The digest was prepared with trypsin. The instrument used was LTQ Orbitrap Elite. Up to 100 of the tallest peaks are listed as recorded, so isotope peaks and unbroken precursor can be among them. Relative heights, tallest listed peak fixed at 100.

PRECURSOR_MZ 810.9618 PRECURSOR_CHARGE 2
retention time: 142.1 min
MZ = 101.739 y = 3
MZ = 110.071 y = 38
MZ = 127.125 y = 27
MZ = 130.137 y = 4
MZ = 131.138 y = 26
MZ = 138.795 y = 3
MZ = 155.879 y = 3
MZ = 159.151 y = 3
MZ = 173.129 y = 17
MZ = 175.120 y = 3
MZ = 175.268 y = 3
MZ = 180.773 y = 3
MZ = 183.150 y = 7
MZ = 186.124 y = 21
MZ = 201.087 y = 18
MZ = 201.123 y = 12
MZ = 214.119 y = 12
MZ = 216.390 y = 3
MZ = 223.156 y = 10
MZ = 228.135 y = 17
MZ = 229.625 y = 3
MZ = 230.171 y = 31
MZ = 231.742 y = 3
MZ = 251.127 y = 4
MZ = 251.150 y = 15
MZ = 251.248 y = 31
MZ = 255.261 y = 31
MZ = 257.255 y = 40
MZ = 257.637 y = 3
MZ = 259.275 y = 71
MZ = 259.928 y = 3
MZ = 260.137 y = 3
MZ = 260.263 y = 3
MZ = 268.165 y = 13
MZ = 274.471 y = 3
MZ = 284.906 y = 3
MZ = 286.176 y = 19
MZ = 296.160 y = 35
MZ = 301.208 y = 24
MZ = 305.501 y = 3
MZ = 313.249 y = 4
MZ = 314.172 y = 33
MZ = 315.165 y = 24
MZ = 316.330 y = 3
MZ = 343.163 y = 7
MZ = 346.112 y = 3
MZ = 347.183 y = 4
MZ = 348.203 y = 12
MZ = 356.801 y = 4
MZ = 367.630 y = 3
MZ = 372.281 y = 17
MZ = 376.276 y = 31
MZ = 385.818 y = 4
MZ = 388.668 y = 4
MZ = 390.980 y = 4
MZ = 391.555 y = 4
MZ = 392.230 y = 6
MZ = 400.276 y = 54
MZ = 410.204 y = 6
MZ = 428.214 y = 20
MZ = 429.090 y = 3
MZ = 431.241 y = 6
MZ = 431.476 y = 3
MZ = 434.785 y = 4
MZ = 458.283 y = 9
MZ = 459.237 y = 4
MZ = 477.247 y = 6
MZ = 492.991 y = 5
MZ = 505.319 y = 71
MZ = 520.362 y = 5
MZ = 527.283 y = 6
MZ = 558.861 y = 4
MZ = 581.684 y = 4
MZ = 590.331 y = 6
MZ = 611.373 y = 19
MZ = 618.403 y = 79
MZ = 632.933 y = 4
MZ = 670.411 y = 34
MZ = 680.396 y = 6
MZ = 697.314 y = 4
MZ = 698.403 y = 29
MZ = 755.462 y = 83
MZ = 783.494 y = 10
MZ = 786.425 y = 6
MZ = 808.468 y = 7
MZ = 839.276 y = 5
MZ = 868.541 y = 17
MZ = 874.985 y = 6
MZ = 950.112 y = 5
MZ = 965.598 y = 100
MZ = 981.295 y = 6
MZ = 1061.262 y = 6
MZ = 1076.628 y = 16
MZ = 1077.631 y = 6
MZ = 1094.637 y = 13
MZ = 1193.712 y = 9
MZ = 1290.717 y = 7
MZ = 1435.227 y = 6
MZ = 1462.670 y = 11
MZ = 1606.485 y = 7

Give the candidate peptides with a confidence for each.
  [Acetyl]-ASINVEPLHLEK[TMT6plex], probability 99%

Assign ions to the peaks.
110.071  Imm-H
127.125  reporter ion
130.137  reporter ion
131.138  reporter ion
173.129  internal-SI-CO
186.124  internal-NV-CO
201.087  b2
201.123  internal-SI
214.119  internal-NV
223.156  internal-LH-CO
228.135  internal-IN
230.171  tag ion
251.150  internal-LH
286.176  a3
296.160  b3-H2O
314.172  b3
315.165  internal-SIN
343.163  internal-NVE
348.203  internal-PLH
376.276  y1
410.204  b4-H2O
428.214  b4
477.247  internal-EPLH
505.319  y2
527.283  b5
590.331  internal-PLHLE
618.403  y3
755.462  y4
868.541  y5
965.598  y6
1076.628  y7-H2O
1077.631  y7-H2O 13C
1094.637  y7
1193.712  y8
1290.717  y9-NH3